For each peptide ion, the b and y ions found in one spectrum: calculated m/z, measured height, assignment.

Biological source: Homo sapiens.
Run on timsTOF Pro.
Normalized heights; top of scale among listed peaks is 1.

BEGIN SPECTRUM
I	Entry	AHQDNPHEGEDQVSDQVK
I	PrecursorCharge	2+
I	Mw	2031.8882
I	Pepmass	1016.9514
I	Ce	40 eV
Peak m/z, RA, annotation
1659.663, 0.40, b15
1467.671, 0.39, y13
1115.450, 0.50, b10
1104.517, 0.87, y10
929.386, 0.11, b8
918.453, 0.54, y8
803.426, 0.78, y7
800.343, 0.53, b7
663.284, 0.62, b6
576.299, 1.00, y5
566.232, 0.58, b5
489.267, 0.60, y4
452.189, 0.86, b4
374.240, 0.26, y3
337.162, 0.61, b3
246.181, 0.66, y2
209.103, 0.69, b2
END SPECTRUM

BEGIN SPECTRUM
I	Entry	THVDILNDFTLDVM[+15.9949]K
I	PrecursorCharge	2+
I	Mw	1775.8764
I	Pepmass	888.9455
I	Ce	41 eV
Peak m/z, RA, annotation
1439.709, 0.32, y12
1384.674, 0.23, b12
1156.563, 0.57, b10
1055.516, 0.22, b9
984.471, 0.22, y8
908.447, 0.18, b8
869.444, 0.09, y7
679.377, 0.36, b6
621.328, 0.42, y5
566.293, 0.59, b5
508.244, 0.38, y4
453.209, 0.36, b4
393.217, 0.39, y3
338.182, 0.48, b3
294.148, 0.41, y2
239.114, 1.00, b2
END SPECTRUM

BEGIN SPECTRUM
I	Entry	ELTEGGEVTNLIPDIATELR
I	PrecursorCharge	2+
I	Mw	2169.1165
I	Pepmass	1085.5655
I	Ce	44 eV
Peak m/z, RA, annotation
1256.637, 0.42, b12
1254.705, 0.34, y11
1143.553, 0.11, b11
1030.469, 0.29, b10
1027.578, 1.00, y9
916.426, 0.27, b9
914.494, 0.11, y8
815.378, 0.15, b8
587.267, 0.90, b6
END SPECTRUM

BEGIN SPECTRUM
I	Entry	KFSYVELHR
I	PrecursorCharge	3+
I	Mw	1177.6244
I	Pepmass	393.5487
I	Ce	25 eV
Peak m/z, RA, annotation
903.468, 0.42, y7
816.436, 0.51, y6
653.373, 0.77, y5
625.334, 0.26, b5
554.305, 0.99, y4
526.266, 0.53, b4
425.262, 0.67, y3
363.203, 0.30, b3
312.178, 1.00, y2
END SPECTRUM

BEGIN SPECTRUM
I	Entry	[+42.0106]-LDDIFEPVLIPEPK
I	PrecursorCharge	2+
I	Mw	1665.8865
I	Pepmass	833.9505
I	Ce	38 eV
Peak m/z, RA, annotation
1396.772, 0.21, y12
1281.745, 0.05, y11
1197.640, 0.26, b10
1168.661, 0.25, y10
1021.593, 0.22, y9
971.472, 0.33, b8
892.550, 0.28, y8
795.497, 0.13, y7
775.351, 0.30, b6
696.429, 0.32, y6
646.308, 0.33, b5
583.345, 0.30, y5
499.240, 0.58, b4
470.261, 0.47, y4
386.156, 1.00, b3
373.208, 0.33, y3
271.129, 0.22, b2
244.166, 0.53, y2
END SPECTRUM

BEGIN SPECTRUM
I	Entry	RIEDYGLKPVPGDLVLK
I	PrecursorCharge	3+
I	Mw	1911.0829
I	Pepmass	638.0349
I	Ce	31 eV
Peak m/z, RA, annotation
1553.832, 0.10, b14
1171.647, 0.21, b10
975.526, 0.34, b8
937.572, 0.45, y9
883.496, 0.08, b16++
847.431, 1.00, b7
840.519, 0.04, y8
826.954, 0.20, b15++
777.420, 0.20, b14++
741.451, 0.94, y7
734.347, 0.54, b6
720.878, 0.17, b13++
699.921, 0.72, y13++
677.325, 0.17, b5
663.364, 0.19, b12++
644.398, 0.08, y6
618.390, 0.28, y12++
587.376, 0.16, y5
586.327, 0.21, b10++
536.793, 0.25, b9++
533.337, 0.25, y10++
514.262, 0.34, b4
472.349, 0.31, y4
469.289, 0.24, y9++
399.235, 0.17, b3
371.229, 0.33, y7++
359.265, 0.24, y3
294.192, 0.05, y5++
260.197, 0.09, y2
END SPECTRUM

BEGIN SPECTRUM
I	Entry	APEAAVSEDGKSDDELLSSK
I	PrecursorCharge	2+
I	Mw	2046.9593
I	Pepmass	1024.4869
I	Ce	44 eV
Peak m/z, RA, annotation
1679.797, 0.32, y16
1608.760, 0.24, y15
1509.692, 0.50, y14
1422.659, 0.34, y13
1257.559, 0.09, b13
1178.590, 0.25, y11
1055.500, 0.73, b11
993.474, 0.41, y9
870.384, 0.44, b9
791.415, 0.19, y7
755.357, 0.44, b8
676.388, 0.62, y6
626.314, 0.25, b7
547.345, 0.67, y5
539.282, 0.61, b6
440.214, 1.00, b5
369.177, 0.58, b4
321.177, 0.34, y3
298.140, 0.63, b3
234.145, 0.67, y2
END SPECTRUM

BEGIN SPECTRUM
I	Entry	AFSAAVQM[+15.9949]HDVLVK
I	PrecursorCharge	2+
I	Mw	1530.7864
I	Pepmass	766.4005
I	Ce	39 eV
Peak m/z, RA, annotation
1385.688, 0.40, b13
1313.688, 0.35, y12
1286.620, 0.22, b12
1173.536, 0.14, b11
1155.619, 0.36, y10
1084.582, 0.17, y9
1074.467, 0.24, b10
985.514, 0.40, y8
857.455, 0.48, y7
822.381, 0.16, b8
710.420, 0.30, y6
675.346, 0.35, b7
573.361, 0.78, y5
547.287, 0.52, b6
458.334, 0.65, y4
448.219, 1.00, b5
377.182, 0.53, b4
359.265, 0.43, y3
306.145, 0.38, b3
246.181, 0.85, y2
END SPECTRUM

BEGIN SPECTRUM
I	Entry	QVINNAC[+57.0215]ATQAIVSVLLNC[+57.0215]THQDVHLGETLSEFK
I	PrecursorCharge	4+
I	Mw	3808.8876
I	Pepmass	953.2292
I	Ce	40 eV
Peak m/z, RA, annotation
1585.784, 0.45, y28++
1355.697, 0.53, y24++
1320.178, 0.42, y23++
1284.636, 0.69, b12
1263.636, 0.30, y22++
1259.663, 0.30, y11
1218.610, 0.32, b22++
1214.102, 0.59, y21++
1171.552, 0.27, b11
1170.586, 0.36, y20++
1160.595, 0.14, y10
1154.580, 0.16, b21++
1121.052, 0.82, y19++
1100.515, 0.17, b10
1064.510, 0.38, y18++
1023.536, 0.28, y9
1007.968, 0.44, y17++
972.457, 0.20, b9
950.947, 0.55, y16++
910.452, 0.18, y8
871.409, 0.08, b8
870.931, 0.55, y15++
820.407, 0.16, y14++
800.372, 0.08, b7
724.388, 0.40, y6
640.341, 0.14, b6
630.335, 0.18, y11++
623.340, 1.00, y5
569.304, 0.56, b5
512.271, 0.38, y9++
510.256, 0.28, y4
455.261, 0.78, b4
423.224, 0.55, y3
341.218, 0.94, b3
312.174, 0.54, y5++
294.181, 0.48, y2
228.134, 0.57, b2
END SPECTRUM

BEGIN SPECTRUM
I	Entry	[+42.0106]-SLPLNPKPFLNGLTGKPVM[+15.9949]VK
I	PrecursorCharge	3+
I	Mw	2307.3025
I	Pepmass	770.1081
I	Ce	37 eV
Peak m/z, RA, annotation
1320.731, 0.08, b12
1272.734, 0.24, y12
1159.650, 0.07, y11
1149.667, 0.07, b10
1081.606, 0.34, b20++
1045.607, 0.17, y10
1036.583, 0.28, b9
1033.595, 0.30, y19++
988.586, 0.41, y9
985.069, 0.13, y18++
958.554, 0.29, b18++
928.527, 0.35, y17++
889.514, 0.41, b8
875.502, 0.32, y8
871.505, 0.66, y16++
822.979, 0.06, y15++
774.454, 0.34, y7
758.931, 0.65, y14++
717.433, 0.36, y6
717.411, 0.54, b13++
664.366, 0.11, b6
660.869, 0.34, b12++
636.871, 0.28, y12++
589.338, 1.00, y5
580.329, 0.30, y11++
575.337, 0.56, b10++
567.314, 0.30, b5
523.307, 0.34, y10++
494.797, 0.34, y9++
492.285, 0.16, y4
453.271, 0.25, b4
445.261, 0.36, b8++
438.255, 1.00, y8++
393.217, 0.46, y3
387.731, 0.56, y7++
359.220, 0.42, y6++
340.187, 0.31, b3
246.181, 0.27, y2
243.134, 0.37, b2
END SPECTRUM